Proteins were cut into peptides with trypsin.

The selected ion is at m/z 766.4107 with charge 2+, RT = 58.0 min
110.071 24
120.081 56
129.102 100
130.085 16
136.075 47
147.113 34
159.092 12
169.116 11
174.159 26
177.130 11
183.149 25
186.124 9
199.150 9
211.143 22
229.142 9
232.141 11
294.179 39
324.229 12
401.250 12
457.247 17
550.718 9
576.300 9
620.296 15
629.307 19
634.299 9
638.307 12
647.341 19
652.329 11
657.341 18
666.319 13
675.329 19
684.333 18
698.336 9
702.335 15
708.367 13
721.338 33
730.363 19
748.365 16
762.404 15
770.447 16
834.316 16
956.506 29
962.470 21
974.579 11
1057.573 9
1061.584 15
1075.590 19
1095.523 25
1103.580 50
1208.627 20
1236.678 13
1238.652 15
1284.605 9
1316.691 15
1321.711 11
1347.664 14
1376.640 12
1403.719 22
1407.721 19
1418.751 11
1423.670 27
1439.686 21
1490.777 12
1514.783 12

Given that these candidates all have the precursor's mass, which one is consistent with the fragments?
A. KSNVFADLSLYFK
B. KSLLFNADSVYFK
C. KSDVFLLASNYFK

KSNVFADLSLYFK, listed as A. Looking at matched b and y ions, we get 11 for A, 7 for B and 7 for C.

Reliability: 99%
Annotation:
ion	m/z
y1 +K	147.113
y2 +F	294.179
y3 +Y	457.247
y6 +LSL	770.447
y8 +AD	956.506
y9 +F	1103.580
y11 +NV	1316.691
y12 +S	1403.719
b6	647.341
b10	1075.590
b11 +Y	1238.652
y1-H2O	129.102
y1-NH3	130.085
b10-H2O	1057.573
immonium F	120.081
immonium Y	136.075